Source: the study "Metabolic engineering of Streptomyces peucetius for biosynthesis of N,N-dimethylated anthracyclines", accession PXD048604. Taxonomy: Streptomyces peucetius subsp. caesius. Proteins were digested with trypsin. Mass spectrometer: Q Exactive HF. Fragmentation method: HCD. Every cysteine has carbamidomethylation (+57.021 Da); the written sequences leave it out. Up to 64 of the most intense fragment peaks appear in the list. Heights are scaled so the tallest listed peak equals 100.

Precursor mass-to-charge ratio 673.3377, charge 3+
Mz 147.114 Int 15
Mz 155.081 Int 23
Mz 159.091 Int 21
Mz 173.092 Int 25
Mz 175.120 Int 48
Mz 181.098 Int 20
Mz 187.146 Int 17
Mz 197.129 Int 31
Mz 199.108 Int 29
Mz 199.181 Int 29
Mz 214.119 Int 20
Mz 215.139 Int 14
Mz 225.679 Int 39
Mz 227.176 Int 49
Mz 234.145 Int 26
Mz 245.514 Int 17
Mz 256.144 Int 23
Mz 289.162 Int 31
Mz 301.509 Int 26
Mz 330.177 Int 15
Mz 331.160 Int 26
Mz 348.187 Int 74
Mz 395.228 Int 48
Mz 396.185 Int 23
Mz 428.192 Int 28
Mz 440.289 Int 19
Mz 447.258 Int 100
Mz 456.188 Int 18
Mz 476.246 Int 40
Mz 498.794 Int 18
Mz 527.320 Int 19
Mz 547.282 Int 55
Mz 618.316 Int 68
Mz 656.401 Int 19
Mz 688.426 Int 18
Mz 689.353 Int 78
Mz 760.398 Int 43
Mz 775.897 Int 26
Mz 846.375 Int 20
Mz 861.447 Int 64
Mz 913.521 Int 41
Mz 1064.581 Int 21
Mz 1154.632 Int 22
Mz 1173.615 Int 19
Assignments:
* 175.120 = y1
* 476.246 = y4
* 547.282 = y5
* 618.316 = y6
* 689.353 = y7
* 760.398 = y8
* 861.447 = y9
* 456.188 = b4
* 846.375 = b8
* 1154.632 = y12-H2O
* 428.192 = a4
* 214.119 = int. AAA
* 159.091 = Imm-W
Proposed sequence: DGPWYGAVPTLTAAAAATER
P(correct): 0.90
Elemental formula: C90H136N24O29
Monoisotopic mass: 2016.9905 Da
Precursor error: +0.4 ppm
Matched intensity: 37%
Cleavages seen: 9 of 19
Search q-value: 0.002
Protein match: LLM class flavin-dependent oxidoreductase (OGH68_18330, A0ABY6IBB3)
Location: 45-64
Order not shown by the fragments: D1-W4, Y5-V8, P9-L11, A17-E19